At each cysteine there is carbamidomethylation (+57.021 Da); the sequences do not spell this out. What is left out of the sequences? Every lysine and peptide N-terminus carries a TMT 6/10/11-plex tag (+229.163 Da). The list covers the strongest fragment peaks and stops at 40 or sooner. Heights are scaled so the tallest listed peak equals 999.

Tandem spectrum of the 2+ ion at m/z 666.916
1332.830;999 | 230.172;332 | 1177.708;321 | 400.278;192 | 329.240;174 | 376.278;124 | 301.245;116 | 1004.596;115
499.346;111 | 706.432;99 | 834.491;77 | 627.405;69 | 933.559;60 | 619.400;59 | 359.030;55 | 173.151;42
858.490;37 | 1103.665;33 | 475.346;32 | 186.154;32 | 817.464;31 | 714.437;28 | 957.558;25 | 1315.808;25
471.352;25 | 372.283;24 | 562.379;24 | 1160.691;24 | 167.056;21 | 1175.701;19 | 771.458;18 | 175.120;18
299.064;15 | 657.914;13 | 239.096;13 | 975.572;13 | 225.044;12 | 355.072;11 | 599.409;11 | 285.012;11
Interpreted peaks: y1 +K (376.278) | y2 +V (475.346) | y3 +S (562.379) | y4 +G (619.400) | y5 +S (706.432) | y6 +Q (834.491) | y7 +V (933.559) | y8 +A (1004.596) | b1 +V (329.240) | b2 +A (400.278) | b3 +V (499.346) | b4 +Q (627.405) | b5 +S (714.437) | b6 +G (771.458) | b7 +S (858.490) | b8 +V (957.558) | y6-17 (817.464) | a1 (301.245) | a2 (372.283) | a3 (471.352) | a4 (599.409) | p-18^2 (657.914) | p (1332.830) | tag ion (230.172)
Proposed sequence: VAVQSGSVK
Certainty: very strong
Modifications: only the fixed ones | Molecular formula: C53[13C]8H107N13[15N]2O17 | Theoretical neutral mass: 1331.8178 Da | Share of listed intensity explained: 81% | Backbone bonds with an ion: 8 of 8 | Precursor neutral mass: 1331.817 Da | Order not shown by the fragments: none

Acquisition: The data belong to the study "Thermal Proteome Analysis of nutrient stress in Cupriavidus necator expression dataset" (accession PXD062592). The material is from Cupriavidus necator H16. The sample: strain: H16; material: cells. Cleavage enzyme: trypsin. The instrument in this experiment was Q Exactive. The software merged each recognised isotope cluster into one peak at charge 1.